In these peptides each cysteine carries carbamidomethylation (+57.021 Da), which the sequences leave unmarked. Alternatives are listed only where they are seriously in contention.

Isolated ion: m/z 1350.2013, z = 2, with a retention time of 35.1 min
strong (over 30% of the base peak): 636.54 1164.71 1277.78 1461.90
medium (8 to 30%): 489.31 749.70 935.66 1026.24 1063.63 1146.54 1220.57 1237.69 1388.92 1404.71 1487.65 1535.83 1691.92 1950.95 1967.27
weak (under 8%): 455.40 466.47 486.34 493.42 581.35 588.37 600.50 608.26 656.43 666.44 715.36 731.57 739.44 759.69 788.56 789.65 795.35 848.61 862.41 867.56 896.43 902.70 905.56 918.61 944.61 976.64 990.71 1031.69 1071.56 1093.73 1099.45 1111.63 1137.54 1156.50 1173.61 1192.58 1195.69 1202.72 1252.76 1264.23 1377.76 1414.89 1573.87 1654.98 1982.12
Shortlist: {"LETLCDLYETLAITQSVIFVNTR": 0.99}
PTMs: only the fixed ones
Elemental formula: C120H195N29O39S
Calculated mass: 2698.3888 Da
Share of listed intensity explained: 59%
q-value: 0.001
Residues whose order the peaks leave open: L1-Y8, L11-A12, V20-R23
Identified fragments: {"y10": 1164.71, "y11": 1277.78, "y5": 636.54, "y13": 1461.90, "y8": 935.66, "b13": 1535.83, "y15": 1691.92, "b17": 1950.95, "y4": 489.31, "b12-18": 1404.71, "y9": 1063.63, "b10-18": 1220.57, "y7": 848.61, "b9": 1137.54, "y8-17": 918.61, "b6-17": 715.36}

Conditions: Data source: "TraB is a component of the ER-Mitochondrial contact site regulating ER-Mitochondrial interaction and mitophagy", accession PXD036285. Sample: Arabidopsis thaliana. Conditions of this sample: material: cell suspension culture; strain: PSB-D. The digestion used trypsin. Note that the instrument was LTQ Orbitrap Velos. MS2 resolution: low (0.5 m/z tolerance).